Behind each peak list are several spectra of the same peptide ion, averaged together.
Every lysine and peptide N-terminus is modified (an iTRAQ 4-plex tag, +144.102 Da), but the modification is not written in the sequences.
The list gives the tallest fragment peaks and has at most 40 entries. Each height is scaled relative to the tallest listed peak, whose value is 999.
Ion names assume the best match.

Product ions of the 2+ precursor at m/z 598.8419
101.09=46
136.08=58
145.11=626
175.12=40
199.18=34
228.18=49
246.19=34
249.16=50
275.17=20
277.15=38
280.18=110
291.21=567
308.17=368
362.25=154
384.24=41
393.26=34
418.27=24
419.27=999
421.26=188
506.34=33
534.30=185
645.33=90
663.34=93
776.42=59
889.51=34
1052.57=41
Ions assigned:
m/z 136.08: imm. Y
m/z 145.11: cleaved tag
m/z 280.18: a1
m/z 291.21: y1
m/z 308.17: b1
m/z 362.25: y2
m/z 393.26: a2
m/z 419.27: y3
m/z 421.26: b2
m/z 506.34: a3
m/z 534.30: y4
m/z 645.33: y5-H2O
m/z 663.34: y5
m/z 776.42: y6
m/z 889.51: y7
Proposed peptide: YLIEN[Deamidated]GAK
Confidence in the match: 0.99
Modifications: deamidation on N5
Matched intensity: 90%
Backbone bonds with an ion: 7 of 7
Source protein: Phosphoglycerate kinase 1, chloroplastic (PGK1, Q9LD57)

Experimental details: Origin (species): Arabidopsis thaliana. Dissociation method: HCD.